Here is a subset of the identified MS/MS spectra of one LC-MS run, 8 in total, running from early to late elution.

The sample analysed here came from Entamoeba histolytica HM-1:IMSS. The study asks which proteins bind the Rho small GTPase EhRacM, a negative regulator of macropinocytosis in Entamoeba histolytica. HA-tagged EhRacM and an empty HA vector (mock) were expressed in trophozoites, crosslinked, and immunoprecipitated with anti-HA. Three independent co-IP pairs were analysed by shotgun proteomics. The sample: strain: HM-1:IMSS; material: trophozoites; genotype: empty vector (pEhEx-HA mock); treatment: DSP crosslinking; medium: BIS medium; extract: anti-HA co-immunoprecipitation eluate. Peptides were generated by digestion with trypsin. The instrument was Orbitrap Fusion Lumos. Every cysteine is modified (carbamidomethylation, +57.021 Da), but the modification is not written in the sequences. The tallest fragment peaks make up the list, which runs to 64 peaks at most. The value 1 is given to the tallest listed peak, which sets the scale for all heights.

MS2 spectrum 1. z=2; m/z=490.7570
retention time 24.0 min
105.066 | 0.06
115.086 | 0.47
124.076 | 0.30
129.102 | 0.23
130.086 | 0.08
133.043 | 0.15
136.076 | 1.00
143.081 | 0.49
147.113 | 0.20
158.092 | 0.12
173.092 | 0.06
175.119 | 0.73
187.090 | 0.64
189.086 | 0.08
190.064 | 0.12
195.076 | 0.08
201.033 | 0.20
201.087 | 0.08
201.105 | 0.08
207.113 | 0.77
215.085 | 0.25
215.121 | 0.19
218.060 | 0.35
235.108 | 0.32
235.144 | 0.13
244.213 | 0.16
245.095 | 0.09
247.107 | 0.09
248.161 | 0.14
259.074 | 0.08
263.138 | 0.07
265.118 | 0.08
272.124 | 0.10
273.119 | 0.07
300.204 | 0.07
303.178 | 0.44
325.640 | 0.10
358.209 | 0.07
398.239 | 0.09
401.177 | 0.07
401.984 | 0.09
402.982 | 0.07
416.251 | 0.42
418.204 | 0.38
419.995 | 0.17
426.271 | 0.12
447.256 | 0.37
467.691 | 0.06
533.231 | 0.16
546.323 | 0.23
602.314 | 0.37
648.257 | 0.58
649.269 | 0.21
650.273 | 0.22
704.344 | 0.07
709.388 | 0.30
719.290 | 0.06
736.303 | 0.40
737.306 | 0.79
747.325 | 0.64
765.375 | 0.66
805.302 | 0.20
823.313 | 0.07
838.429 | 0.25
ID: AAEYVAQTK
Confidence: 0.99
Modified residues: none
Chemical formula: C43H69N11O15
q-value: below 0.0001
Protein match: TPR repeat protein (EHI_008710, C4M0N5)
Position in protein: 187-195
Species: Entamoeba histolytica
Ion assignments: a2 at 115.086, y1-H2O at 129.102, y1-NH3 at 130.086, imm Y at 136.076, b2 at 143.081, y1 at 147.113, y2 at 248.161, b3 at 272.124, y3-H2O at 358.209, y4 at 447.256, y5 at 546.323, y6 at 709.388, y7 at 838.429

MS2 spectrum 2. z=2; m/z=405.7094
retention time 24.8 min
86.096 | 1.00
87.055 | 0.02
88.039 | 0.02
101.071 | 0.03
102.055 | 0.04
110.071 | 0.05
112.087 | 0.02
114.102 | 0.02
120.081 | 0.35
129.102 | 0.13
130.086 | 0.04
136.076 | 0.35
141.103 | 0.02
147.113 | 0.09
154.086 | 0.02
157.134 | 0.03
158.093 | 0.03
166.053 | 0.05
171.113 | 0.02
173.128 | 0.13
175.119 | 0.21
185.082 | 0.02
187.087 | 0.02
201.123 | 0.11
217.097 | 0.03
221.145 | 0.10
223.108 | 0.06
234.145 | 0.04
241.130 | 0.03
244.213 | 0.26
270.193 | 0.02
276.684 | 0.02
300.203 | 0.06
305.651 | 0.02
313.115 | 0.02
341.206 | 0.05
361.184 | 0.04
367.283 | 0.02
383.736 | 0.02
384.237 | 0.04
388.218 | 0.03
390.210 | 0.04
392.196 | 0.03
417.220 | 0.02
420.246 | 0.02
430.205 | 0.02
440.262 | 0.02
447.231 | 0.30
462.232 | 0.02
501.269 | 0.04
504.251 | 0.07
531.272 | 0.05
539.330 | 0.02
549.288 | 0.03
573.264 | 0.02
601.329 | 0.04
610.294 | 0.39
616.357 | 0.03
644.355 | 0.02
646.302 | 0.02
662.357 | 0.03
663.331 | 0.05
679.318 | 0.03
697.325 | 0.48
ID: ISYGGGTR
Confidence: 0.99
Modified residues: none
Chemical formula: C34H55N11O12
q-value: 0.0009
Protein match: VWFA domain-containing protein (EHI_096810, C4LWJ1)
Position in protein: 196-203
Species: Entamoeba histolytica
Ion assignments: imm L/I at 86.096, imm R-NH3 at 112.087, imm Y at 136.076, y1-NH3 at 158.093, a2 at 173.128, y1 at 175.119, b2 at 201.123, y6(2+) at 305.651, y4 at 390.210, y5-NH3 at 430.205, y5 at 447.231, y6 at 610.294, y7-H2O at 679.318, y7 at 697.325

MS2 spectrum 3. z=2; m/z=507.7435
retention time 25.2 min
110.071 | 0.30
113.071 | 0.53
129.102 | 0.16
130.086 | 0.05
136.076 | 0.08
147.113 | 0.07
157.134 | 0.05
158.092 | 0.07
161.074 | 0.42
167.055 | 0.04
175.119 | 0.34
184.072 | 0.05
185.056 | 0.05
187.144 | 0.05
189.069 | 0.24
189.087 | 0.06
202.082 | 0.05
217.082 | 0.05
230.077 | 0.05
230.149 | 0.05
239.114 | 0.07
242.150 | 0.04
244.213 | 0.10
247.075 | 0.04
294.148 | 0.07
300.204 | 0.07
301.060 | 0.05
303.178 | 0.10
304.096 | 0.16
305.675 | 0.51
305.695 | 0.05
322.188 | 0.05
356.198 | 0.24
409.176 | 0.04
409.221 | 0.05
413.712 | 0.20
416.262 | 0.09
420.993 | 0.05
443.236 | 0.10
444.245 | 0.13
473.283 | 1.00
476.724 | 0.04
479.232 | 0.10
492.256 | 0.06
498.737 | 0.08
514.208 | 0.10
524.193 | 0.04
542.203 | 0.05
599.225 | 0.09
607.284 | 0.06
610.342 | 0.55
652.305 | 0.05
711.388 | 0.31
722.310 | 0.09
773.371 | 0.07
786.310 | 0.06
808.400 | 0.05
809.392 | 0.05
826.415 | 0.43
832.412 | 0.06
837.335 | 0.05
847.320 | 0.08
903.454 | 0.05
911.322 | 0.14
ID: GMDTHGIQR
Confidence: 0.99
Modified residues: none
Chemical formula: C40H67N15O14S
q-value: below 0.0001
Ion assignments: imm H at 110.071, y1-NH3 at 158.092, a2 at 161.074, y1 at 175.119, b2 at 189.069, DT-CO internal at 189.087, DT internal at 217.082, TH internal at 239.114, IQ internal at 242.150, MD internal at 247.075, y2 at 303.178, b3 at 304.096, y5(2+) at 305.675, y6(2+) at 356.198, THGI internal at 409.221, y7(2+) at 413.712, y3 at 416.262, y4 at 473.283, y8(2+) at 479.232, precursor-H2O(2+) at 498.737, a5 at 514.208, b5-H2O at 524.193, b5 at 542.203, b6 at 599.225, y5 at 610.342, y6 at 711.388, y7-H2O at 808.400, y7-NH3 at 809.392, y7 at 826.415

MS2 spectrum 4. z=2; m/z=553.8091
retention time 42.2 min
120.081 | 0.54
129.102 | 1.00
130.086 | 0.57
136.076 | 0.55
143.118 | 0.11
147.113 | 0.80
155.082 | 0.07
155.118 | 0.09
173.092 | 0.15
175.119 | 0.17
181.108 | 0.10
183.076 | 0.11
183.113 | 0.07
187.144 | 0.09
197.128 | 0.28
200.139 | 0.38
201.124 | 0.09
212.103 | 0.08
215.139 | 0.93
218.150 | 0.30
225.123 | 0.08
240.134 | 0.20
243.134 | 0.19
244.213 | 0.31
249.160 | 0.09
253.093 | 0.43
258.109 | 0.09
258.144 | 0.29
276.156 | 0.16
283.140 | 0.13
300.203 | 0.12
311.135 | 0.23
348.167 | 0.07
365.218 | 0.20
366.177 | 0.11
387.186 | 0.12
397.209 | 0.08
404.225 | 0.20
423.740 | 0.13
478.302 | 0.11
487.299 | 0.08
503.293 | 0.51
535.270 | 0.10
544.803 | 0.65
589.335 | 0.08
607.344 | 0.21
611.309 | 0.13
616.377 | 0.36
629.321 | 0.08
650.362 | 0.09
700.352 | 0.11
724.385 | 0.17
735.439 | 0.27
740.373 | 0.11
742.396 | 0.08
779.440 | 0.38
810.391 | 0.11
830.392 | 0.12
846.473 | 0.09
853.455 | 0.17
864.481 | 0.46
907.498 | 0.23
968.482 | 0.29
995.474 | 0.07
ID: EIEKEIFAK
Confidence: 0.99
Modified residues: none
Chemical formula: C51H83N11O16
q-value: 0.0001
Protein match: Filopodin, putative (EHI_080740, C4M9P2)
Position in protein: 227-235
Species: Entamoeba histolytica
Ion assignments: imm F at 120.081, y1-H2O at 129.102, y1-NH3 at 130.086, y1 at 147.113, y2-H2O at 200.139, y2-NH3 at 201.124, a2 at 215.139, y2 at 218.150, b2-H2O at 225.123, EK-H2O internal at 240.134, b2 at 243.134, EK internal at 258.144, y3 at 365.218, EKE internal at 387.186, y7-H2O(2+) at 423.740, y4 at 478.302, precursor-H2O(2+) at 544.803, y5-H2O at 589.335, y5 at 607.344, b5-H2O at 611.309, b6-H2O at 724.385, y6 at 735.439, b6 at 742.396, y7-H2O at 846.473, y7 at 864.481
Probable co-eluting peptide: EAGAYIVATGR (2+), giving y1 at 175.119, b3 at 258.109, y4 at 404.225, y5 at 503.293, y6 at 616.377, y7 at 779.440, y9 at 907.498

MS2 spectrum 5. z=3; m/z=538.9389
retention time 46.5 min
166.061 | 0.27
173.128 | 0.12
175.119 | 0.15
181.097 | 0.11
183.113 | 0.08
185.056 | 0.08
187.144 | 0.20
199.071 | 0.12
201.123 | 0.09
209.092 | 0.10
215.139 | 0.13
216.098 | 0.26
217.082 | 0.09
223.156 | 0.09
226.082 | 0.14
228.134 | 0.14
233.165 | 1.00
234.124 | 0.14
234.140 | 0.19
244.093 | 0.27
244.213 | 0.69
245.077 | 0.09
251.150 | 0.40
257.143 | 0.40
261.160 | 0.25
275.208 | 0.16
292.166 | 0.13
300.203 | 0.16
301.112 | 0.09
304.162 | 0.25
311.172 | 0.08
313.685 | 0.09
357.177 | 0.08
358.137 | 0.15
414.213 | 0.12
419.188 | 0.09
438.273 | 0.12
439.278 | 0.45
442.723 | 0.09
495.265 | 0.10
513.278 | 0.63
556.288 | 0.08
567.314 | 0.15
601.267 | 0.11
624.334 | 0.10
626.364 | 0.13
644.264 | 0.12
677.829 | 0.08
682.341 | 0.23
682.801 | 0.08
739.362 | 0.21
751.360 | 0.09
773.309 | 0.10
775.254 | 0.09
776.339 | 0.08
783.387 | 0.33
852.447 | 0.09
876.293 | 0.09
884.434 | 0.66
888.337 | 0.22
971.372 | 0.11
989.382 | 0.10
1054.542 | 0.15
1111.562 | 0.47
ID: FLNEGGITTDEYKK
Confidence: 0.99
Modified residues: none
Chemical formula: C72H111N17O25
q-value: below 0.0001
Protein match: p21-activated kinase (EHI_148280, A0A8U0WPI5)
Position in protein: 115-128
Species: Entamoeba histolytica
Ion assignments: EGG-H2O internal at 226.082, GGI internal at 228.134, a2 at 233.165, EGG internal at 244.093, b2 at 261.160, y2 at 275.208, NEG internal at 301.112, LNE internal at 357.177, NEGG internal at 358.137, y3 at 438.273, y7(2+) at 442.723, y10(2+) at 556.288, y4 at 567.314, b6-NH3 at 601.267, y12(2+) at 677.829, y5 at 682.341, y6 at 783.387, y7 at 884.434, y9 at 1054.542, y10 at 1111.562

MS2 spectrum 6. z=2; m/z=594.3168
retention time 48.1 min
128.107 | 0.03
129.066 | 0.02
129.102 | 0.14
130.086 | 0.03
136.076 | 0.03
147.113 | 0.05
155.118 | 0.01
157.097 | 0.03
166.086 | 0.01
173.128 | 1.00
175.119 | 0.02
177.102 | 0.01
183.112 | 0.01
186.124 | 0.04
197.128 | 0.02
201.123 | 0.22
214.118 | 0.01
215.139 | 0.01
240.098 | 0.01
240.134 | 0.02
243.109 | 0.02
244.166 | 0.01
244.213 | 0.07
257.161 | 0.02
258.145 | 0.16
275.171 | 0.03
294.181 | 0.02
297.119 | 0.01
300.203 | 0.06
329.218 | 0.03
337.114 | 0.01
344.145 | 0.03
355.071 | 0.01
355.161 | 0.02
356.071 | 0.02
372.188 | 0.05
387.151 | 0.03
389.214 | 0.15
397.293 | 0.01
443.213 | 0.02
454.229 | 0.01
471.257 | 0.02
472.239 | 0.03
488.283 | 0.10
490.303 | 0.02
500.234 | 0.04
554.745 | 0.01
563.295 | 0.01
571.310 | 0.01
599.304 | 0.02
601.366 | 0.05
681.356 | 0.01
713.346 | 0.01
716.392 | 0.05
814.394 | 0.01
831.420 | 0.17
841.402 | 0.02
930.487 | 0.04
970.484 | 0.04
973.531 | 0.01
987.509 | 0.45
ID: TVGVDDIVNQK
Confidence: 0.99
Modified residues: none
Chemical formula: C50H86N14O19
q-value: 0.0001
Protein match: 90 kDa heat shock protein, putative (EHI_163480, C4M3S9)
Position in protein: 698-708
Species: Entamoeba histolytica
Ion assignments: y1-H2O at 129.102, y1-NH3 at 130.086, y1 at 147.113, VG internal at 157.097, a2 at 173.128, b2-H2O at 183.112, VN-CO internal at 186.124, b2 at 201.123, VN internal at 214.118, b3-H2O at 240.134, NQ internal at 243.109, y2-H2O at 257.161, b3 at 258.145, y2 at 275.171, DDI internal at 344.145, y3-NH3 at 372.188, GVDD internal at 387.151, y3 at 389.214, VDDI internal at 443.213, b5-H2O at 454.229, y4-NH3 at 471.257, b5 at 472.239, y4 at 488.283, y5 at 601.366, y6 at 716.392, y7-NH3 at 814.394, y7 at 831.420, y8 at 930.487, y9-NH3 at 970.484, y9 at 987.509

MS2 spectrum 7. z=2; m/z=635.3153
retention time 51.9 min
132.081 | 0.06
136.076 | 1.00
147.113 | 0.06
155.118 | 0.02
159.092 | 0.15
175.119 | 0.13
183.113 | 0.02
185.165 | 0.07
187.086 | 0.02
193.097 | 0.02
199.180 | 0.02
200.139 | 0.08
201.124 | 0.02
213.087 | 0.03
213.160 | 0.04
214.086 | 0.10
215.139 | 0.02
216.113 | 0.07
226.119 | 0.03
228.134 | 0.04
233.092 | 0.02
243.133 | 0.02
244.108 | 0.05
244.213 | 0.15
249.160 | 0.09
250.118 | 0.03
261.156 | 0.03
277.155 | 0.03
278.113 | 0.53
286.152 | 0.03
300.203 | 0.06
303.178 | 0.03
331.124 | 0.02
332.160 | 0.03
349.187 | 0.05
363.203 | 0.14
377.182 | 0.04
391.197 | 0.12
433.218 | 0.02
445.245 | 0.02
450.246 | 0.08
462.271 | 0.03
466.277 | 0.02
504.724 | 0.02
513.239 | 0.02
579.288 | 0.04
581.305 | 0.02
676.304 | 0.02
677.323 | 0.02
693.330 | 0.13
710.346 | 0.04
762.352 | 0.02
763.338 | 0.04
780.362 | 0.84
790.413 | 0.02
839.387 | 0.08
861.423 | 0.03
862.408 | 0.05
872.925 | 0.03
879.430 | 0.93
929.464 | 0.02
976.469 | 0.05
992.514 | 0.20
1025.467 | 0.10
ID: GGYIVSNEFQR
Confidence: 0.99
Modified residues: none
Chemical formula: C56H84N16O18
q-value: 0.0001
Protein match: SPRY domain-containing protein (EHI_166970, C4LY99)
Position in protein: 260-270
Species: Entamoeba histolytica
Ion assignments: imm Y at 136.076, y1 at 175.119, IV-CO internal at 185.165, IV internal at 213.160, YI-CO internal at 249.160, a3 at 250.118, YI internal at 277.155, b3 at 278.113, y2-NH3 at 286.152, y2 at 303.178, SNE internal at 331.124, a4 at 363.203, b4 at 391.197, y3-NH3 at 433.218, y3 at 450.246, y4 at 579.288, y5-NH3 at 676.304, y5 at 693.330, y6-H2O at 762.352, y6-NH3 at 763.338, y6 at 780.362, y7-H2O at 861.423, y7-NH3 at 862.408, y7 at 879.430, y8 at 992.514

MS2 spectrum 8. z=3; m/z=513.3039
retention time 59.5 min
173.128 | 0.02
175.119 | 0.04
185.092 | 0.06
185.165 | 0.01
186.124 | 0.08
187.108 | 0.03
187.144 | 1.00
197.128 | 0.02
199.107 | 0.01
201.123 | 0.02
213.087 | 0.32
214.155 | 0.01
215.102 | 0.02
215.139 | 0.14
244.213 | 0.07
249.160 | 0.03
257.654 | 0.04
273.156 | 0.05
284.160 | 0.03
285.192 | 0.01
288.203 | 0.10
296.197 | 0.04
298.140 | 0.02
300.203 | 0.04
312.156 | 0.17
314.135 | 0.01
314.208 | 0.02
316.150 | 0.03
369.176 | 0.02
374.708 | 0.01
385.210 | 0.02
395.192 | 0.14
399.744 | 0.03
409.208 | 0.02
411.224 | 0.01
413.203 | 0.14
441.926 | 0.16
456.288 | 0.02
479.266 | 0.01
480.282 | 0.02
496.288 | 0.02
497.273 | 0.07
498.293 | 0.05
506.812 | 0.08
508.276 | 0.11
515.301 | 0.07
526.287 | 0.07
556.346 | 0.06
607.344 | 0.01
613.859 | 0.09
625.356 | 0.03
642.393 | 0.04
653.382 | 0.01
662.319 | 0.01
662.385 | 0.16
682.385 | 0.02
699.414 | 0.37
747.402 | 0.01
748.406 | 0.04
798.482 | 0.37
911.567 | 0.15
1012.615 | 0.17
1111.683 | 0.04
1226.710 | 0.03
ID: TIPDVTIVGKPELR
Confidence: 0.99
Modified residues: none
Chemical formula: C69H120N18O21
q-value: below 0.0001
Protein match: cysteine desulfurase (EHI_136380, A0A8U0WPM8)
Position in protein: 283-296
Species: Entamoeba histolytica
Ion assignments: VT-CO internal at 173.128, y1 at 175.119, PD-CO internal at 185.092, GK internal at 186.124, DV-CO internal at 187.108, a2 at 187.144, b2-H2O at 197.128, VT internal at 201.123, PD internal at 213.087, DV internal at 215.102, b2 at 215.139, y4(2+) at 257.654, VGK internal at 285.192, y2 at 288.203, VTI-H2O internal at 296.197, DVT-H2O internal at 298.140, PDV internal at 312.156, VTI internal at 314.208, DVT internal at 316.150, y7(2+) at 399.744, b4-H2O at 409.208, PDVT internal at 413.203, y12(3+) at 441.926, y8(2+) at 456.288, y4-H2O at 496.288, y4-NH3 at 497.273, y9-NH3(2+) at 498.293, y9(2+) at 506.812, b5-H2O at 508.276, b5 at 526.287, y10(2+) at 556.346, y11(2+) at 613.859, PDVTIV internal at 625.356, y5 at 642.393, y12-H2O(2+) at 653.382, y12(2+) at 662.385, y6 at 699.414, y7 at 798.482, y8 at 911.567, y9 at 1012.615, y10 at 1111.683, y11 at 1226.710